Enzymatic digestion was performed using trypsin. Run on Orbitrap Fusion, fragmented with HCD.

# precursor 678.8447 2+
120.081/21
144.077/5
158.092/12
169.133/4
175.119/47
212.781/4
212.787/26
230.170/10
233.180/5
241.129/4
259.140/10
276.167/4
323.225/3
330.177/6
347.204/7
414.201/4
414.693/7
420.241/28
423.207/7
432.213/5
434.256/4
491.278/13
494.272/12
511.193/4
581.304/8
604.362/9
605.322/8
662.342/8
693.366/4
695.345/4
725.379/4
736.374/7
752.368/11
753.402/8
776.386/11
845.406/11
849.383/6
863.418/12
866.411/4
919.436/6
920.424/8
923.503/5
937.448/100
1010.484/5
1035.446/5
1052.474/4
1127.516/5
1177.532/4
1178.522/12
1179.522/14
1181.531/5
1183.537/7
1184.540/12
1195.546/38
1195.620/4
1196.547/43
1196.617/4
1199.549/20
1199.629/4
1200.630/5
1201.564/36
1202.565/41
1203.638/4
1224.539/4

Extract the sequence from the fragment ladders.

The neutral mass of the precursor (m/z 678.8447, 2+) is 1355.675 Da.

y ions, from the C-terminus, starting at water plus a proton (19.018):
y1 175.119: +156.101 = R
y2 276.167: +101.048 = T
y3 347.204: +71.037 = A
y4 494.272: +147.068 = F
y5 581.304: +87.032 = S
y6 695.345: +114.041 = N
y7 752.368: +57.023 = G
y8 866.411: +114.043 = N
y9 937.448: +71.037 = A
Last y -> MH+ (whole peptide): 419.23 = D with the terminal +304.21

The b series goes from the N-terminus, and its starting value is a proton (1.007):
b1 420.241: +419.234 = D with the terminal +304.21
b2 491.278: +71.037 = A
b3 605.322: +114.044 = N
b4 662.342: +57.020 = G
b5 776.386: +114.044 = N
b6 863.418: +87.032 = S
b7 1010.484: +147.066 = F
Step from the final b ion to the whole peptide (MH+ - H2O): 328.19 = an unassigned stretch

Record: peptide (+304.21)-DANGNSFATR, matched; mass 1355.675 Da, calculated.

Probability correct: 0.99
Explained peaks:
175.119  y1
276.167  y2
347.204  y3
494.272  y4
581.304  y5
695.345  y6
752.368  y7
866.411  y8
937.448  y9
420.241  b1
491.278  b2
605.322  b3
662.342  b4
776.386  b5
863.418  b6
1010.484  b7
158.092  y1-NH3
259.140  y2-NH3
330.177  y3-NH3
849.383  y8-NH3
919.436  y9-H2O
920.424  y9-NH3
845.406  b6-H2O
120.081  immonium F